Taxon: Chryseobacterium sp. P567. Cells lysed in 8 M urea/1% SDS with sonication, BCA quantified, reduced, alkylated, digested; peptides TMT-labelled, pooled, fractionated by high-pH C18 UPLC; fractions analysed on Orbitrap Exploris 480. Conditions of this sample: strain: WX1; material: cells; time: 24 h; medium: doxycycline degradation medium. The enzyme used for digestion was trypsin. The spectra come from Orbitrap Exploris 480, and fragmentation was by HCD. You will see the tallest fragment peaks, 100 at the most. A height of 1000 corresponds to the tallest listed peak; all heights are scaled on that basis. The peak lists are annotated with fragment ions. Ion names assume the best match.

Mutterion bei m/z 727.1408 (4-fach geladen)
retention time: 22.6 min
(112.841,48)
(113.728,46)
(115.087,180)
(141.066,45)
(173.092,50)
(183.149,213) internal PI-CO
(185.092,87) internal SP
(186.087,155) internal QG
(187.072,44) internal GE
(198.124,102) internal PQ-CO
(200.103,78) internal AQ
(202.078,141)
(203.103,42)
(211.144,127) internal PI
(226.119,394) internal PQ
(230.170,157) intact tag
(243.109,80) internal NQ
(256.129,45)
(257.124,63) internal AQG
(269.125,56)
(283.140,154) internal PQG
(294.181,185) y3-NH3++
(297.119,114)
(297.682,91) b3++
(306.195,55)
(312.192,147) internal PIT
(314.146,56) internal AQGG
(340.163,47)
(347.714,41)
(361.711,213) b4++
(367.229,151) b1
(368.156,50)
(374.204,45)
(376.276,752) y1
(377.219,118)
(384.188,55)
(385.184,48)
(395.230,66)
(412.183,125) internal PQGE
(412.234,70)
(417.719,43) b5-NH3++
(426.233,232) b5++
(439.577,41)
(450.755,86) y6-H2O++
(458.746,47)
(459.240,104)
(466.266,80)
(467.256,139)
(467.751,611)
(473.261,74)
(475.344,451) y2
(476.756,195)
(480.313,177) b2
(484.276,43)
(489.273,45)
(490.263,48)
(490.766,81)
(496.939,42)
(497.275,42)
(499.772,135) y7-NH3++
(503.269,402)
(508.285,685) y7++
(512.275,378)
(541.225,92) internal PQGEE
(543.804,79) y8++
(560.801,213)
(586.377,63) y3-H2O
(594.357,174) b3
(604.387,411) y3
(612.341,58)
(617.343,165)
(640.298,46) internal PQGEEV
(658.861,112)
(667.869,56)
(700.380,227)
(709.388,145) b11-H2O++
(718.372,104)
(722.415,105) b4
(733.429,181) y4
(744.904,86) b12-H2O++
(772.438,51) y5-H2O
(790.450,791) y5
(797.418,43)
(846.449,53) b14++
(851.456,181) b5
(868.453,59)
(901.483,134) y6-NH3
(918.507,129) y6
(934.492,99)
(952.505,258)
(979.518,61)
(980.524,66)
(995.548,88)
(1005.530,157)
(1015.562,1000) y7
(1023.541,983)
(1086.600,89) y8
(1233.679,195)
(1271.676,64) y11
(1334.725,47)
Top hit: (+229.16)-HINQESSPITVAQGGAAPQGEEVK(+229.16)
Probability correct: 98%
Elemental formula: C119[13C]8H207N33[15N]2O42 | Calculated monoisotopic mass: 2904.5347 Da | Precursor error: -0.2 ppm | Backbone bonds with an ion: 15 of 23 | Protein match: Cytochrome C (EG352_11855, A0AAD0YVY3)